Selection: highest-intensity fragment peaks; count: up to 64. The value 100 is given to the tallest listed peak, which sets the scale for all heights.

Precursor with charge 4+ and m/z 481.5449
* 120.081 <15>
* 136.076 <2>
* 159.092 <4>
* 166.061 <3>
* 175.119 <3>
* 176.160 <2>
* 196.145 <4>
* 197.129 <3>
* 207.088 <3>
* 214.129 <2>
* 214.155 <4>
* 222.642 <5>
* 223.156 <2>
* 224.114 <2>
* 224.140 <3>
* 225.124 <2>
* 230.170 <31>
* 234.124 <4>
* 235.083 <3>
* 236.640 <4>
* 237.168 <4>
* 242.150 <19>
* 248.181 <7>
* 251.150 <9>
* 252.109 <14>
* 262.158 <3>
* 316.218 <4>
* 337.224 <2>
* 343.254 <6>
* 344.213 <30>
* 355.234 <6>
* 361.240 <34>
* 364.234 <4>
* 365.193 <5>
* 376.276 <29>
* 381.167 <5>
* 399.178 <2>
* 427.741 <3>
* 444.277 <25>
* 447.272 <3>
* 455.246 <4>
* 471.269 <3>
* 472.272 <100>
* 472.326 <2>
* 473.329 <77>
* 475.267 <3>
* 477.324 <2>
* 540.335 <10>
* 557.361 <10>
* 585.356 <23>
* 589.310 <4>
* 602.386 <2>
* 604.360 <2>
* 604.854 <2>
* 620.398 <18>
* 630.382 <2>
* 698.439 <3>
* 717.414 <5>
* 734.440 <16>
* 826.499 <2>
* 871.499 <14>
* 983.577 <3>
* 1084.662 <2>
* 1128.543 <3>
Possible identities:
#1 (+229.16)-NQILQLLHNFPK(+229.16) (confidence 0.99)
Precursor error: -0.1 ppm
Matched intensity: 77%
Bond coverage: 10 of 11
Neutral mass: 1922.150 Da
Specificity: one end was not made by the enzyme
Order taken from the database: none
Ions assigned: immonium F (120.08), internal-QI-28 (214.16), internal-LH-28 (223.16), internal-HN-28 (224.11), tag ion (230.17), y2^2 (237.17), internal-QI (242.15), internal-LH (251.15), internal-HN (252.11), a1 (316.22), b1 (344.21), internal-QIL (355.23), internal-LLH (364.23), internal-LHN (365.19), y1 (376.28), internal-HNF (399.18), y5-17^2 (427.74), a2 (444.28), b2-17 (455.25), b2 (472.27), y2 (473.33), a3 (557.36), b3 (585.36), y3-18 (602.39), y8-17^2 (604.85), y3 (620.40), b4 (698.44), y4-17 (717.41), y4 (734.44), b5 (826.50), y5 (871.50)

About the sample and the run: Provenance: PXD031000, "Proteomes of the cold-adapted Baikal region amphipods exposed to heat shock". Conditions of this sample: organism: Eulimnogammarus cyaneus; material: whole body; mixed conditions: heat shock (24.6 °C, 24 h), control 6 °C before and after exposition, pooled reference. The proteins were cleaved with trypsin. The instrument in this experiment was Q Exactive. Fragment m/z values are singly charged equivalents where a charge could be assigned, and as recorded otherwise.